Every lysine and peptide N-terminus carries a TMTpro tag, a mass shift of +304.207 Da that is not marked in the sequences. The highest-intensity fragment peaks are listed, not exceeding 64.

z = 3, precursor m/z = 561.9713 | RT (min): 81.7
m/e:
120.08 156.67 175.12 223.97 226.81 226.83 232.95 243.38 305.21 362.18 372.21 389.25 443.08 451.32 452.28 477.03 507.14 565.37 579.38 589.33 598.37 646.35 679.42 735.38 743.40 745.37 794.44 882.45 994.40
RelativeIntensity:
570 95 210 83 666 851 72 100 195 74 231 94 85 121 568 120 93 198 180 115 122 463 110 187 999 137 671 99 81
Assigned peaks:
175.12: y1
389.25: y3
589.33: y5
646.35: y6
743.40: y7
372.21: y7²⁺
452.28: b1
565.37: b2
679.42: b3
794.44: b4
120.08: immonium F
305.21: cleaved tag
Match: FLNDFPGAETIR - high, 99%
Elemental formula: C71[13C]7H119N17[15N]2O22 | Precursor error: -1.9 ppm | Explained intensity: 58% | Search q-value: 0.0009 | Precursor neutral mass: 1682.892 Da | Residues the ladder does not order: A8-E9, T10-I11

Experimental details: Protein digestion was performed with trypsin. Mass spectrometer: Orbitrap Fusion Lumos.